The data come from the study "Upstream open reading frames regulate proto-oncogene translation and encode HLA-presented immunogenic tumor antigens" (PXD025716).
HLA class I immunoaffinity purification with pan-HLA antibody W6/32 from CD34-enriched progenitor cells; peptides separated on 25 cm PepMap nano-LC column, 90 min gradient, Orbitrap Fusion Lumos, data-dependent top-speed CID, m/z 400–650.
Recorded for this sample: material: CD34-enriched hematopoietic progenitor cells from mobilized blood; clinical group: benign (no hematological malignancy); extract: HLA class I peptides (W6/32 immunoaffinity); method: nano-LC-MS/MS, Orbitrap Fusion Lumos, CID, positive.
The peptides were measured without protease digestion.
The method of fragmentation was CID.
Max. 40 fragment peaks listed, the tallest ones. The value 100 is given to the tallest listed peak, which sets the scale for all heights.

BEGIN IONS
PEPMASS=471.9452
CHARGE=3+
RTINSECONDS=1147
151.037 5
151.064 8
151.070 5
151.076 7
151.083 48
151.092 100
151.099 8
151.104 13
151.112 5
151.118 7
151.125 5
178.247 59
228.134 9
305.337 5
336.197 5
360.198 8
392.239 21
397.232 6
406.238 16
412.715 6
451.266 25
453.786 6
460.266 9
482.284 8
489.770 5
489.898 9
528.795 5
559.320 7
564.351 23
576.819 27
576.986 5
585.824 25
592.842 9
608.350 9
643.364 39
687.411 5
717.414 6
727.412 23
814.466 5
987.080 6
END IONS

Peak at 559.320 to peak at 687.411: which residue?
With a residue mass of 128.095, lysine (K) matches the gap of 128.091.

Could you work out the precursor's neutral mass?
Mass (neutral) 1412.814 Da, computed as (m/z − 1.00728) × 3.

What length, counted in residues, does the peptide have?
Residues: 12.

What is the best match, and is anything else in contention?
KTKGGSKYLIYR (99%)

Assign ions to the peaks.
{"y3": 451.266, "y4": 564.351, "y5": 727.412, "y9++": 528.795, "y10++": 592.842, "y11++": 643.364, "b6": 559.320, "b7": 687.411, "b9++": 482.284, "b5-NH3++": 228.134}

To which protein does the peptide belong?
Neutrophil cytosol factor 4 (NCF4, Q15080), residues 46 to 57.

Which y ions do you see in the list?
y3, y4, y5, y9, y10 and y11.

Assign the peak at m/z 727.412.
Ion y5 is the peak at m/z 727.412: the last 5 residues (YLIYR), charge 1+.

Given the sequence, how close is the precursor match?
The m/z calculates to 471.9453, so the error is -0.2 ppm.